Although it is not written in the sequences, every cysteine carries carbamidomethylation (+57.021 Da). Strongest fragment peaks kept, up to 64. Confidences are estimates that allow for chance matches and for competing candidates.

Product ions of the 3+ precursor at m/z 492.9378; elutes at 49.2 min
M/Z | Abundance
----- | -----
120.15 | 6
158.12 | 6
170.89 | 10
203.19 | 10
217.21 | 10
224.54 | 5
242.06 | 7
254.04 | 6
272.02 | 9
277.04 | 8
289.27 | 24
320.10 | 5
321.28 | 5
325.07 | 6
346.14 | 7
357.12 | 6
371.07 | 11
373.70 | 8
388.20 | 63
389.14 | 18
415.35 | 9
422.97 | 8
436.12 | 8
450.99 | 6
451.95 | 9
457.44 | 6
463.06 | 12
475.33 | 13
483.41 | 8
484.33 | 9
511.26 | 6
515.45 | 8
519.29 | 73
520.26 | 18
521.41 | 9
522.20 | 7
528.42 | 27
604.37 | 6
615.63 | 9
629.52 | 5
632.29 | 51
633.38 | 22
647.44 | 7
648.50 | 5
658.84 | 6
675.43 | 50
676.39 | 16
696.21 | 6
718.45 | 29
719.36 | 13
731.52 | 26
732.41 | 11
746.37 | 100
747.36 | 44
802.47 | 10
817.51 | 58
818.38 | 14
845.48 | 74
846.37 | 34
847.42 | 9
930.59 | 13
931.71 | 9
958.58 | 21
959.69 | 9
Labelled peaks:
y3	289.27
y4	388.20
y5	519.29
y6	632.29
y7	731.52
y8	802.47
y9++	475.33
b3	415.35
b4	528.42
b5	675.43
b6	746.37
b6++	373.70
b7	845.48
b8	958.58
y1-NH3	158.12
b4-NH3	511.26
a5	647.44
immonium F	120.15
y4 iso1	389.14
y5 iso1	520.26
y6 iso1	633.38
b5 iso1	676.39
y7 iso1	732.41
b6 iso1	747.36
b7 iso1	846.37
b8 iso1	959.69
Proposed sequence: REEIFAVIMVGGR
Est. probability: 99%
Precursor error: -0.2 ppm
Matched intensity: 67%
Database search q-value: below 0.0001
Observed mass: 1475.792 Da

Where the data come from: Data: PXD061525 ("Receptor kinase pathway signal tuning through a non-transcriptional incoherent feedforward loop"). The sample material stems from Arabidopsis thaliana. Sample details: treatment: CLE45 peptide; material: roots; dose: 20 nM; time: 3 h treatment; extract: anti-GFP immunoprecipitate, gel lane 15-250 kDa. Peptides were produced with trypsin as the protease. For these measurements the instrument was Orbitrap Fusion. MS2 resolution: low (0.5 m/z tolerance).